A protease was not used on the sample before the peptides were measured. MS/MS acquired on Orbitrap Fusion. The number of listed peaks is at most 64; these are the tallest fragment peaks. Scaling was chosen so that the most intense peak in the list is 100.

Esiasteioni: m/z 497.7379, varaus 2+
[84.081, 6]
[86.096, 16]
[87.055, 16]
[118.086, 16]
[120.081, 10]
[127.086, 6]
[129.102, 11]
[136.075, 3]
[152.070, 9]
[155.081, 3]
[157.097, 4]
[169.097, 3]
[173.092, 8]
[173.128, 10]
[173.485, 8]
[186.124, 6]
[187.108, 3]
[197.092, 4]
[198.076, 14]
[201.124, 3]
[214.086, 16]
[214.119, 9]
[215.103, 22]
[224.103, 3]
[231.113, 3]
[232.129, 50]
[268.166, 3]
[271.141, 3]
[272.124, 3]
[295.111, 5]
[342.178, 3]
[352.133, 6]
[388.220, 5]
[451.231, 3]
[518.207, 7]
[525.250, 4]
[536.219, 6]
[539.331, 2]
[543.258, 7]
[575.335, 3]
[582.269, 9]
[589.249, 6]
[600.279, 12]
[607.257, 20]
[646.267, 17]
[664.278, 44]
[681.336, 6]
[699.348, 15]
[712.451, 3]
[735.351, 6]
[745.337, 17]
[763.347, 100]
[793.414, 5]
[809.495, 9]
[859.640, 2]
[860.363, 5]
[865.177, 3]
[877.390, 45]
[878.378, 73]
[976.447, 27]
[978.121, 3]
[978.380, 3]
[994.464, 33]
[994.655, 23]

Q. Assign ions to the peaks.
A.
m/z 118.086: y1
m/z 232.129: y2
m/z 388.220: y4
m/z 295.111: b2
m/z 352.133: b3
m/z 536.219: b5
m/z 607.257: b6
m/z 664.278: b7
m/z 763.347: b8
m/z 877.390: b9
m/z 214.119: y2-H2O
m/z 215.103: y2-NH3
m/z 231.113: b2-CH4SO
m/z 518.207: b5-H2O
m/z 543.258: b6-CH4SO
m/z 589.249: b6-H2O
m/z 600.279: b7-CH4SO
m/z 646.267: b7-H2O
m/z 699.348: b8-CH4SO
m/z 745.337: b8-H2O
m/z 860.363: b9-NH3
m/z 735.351: a8
m/z 994.464: parent
m/z 127.086: GP-CO internal
m/z 129.102: GV-CO internal
m/z 155.081: GP internal
m/z 157.097: GV internal
m/z 271.141: GVN internal
m/z 342.178: AGVN internal
m/z 87.055: imm(N)
m/z 120.081: imm(F)

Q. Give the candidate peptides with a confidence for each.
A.
  FM(+15.99)GPSAGVNV: firm

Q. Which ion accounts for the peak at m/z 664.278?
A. m/z 664.278 is due to b7, that is, the first 7 residues (FMGPSAG), charge 1+.

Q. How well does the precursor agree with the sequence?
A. The calculated m/z is 497.7368, so the error is +2.3 ppm.